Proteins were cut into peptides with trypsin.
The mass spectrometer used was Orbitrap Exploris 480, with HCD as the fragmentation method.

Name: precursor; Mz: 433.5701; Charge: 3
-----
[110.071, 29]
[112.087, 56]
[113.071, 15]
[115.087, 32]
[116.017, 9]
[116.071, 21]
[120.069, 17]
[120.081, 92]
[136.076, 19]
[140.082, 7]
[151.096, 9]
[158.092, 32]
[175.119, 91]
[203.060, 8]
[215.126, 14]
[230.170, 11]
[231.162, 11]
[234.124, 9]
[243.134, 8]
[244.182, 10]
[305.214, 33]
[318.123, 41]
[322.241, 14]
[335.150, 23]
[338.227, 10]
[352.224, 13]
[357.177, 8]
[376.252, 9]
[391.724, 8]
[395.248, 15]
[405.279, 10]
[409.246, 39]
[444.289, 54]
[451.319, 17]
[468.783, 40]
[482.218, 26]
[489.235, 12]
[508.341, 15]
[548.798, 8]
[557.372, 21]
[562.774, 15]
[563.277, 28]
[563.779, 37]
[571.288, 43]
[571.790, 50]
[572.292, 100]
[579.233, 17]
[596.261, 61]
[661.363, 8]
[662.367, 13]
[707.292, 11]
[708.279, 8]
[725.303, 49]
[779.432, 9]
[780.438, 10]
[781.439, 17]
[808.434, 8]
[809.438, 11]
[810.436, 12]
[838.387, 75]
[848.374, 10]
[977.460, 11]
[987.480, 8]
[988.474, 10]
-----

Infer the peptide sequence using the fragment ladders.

At charge 3+, a precursor m/z of 433.5701 gives a neutral mass of 1297.688 Da.

The y-ion series, read from the C-terminus, with a start of 19.018 (water plus a proton):
y1 175.119: +156.101 = R
y2 335.150: +160.031 = C(+57.02)
y3 482.218: +147.068 = F
y4 596.261: +114.043 = N
y5 725.303: +129.042 = E
y6 838.387: +113.084 = L/I
Gap between the last y ion and the whole peptide (MH+): 460.31 = R with the terminal +304.21

The spectrum matches [TMTpro]-RLENFC[Carbamidomethyl]R, whose calculated mass is 1297.689 Da. The masses do not tell L from I, so that choice is not read from the ladders.

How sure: almost certain
Peaks accounted for: imm F at 120.081; y1 at 175.119; y6 at 838.387; y4 at 596.261; imm R-17 at 112.087; y5 at 725.303; y2-17 at 318.123; b4^2 at 409.246; whole tag at 305.214; y1-17 at 158.092; y3 at 482.218; y2 at 335.150; b2-17 at 557.372; y4-17 at 579.233; b3^2 at 352.224; b1^2 at 231.162; y5-18 at 707.292; y5-17 at 708.279; LEN internal at 357.177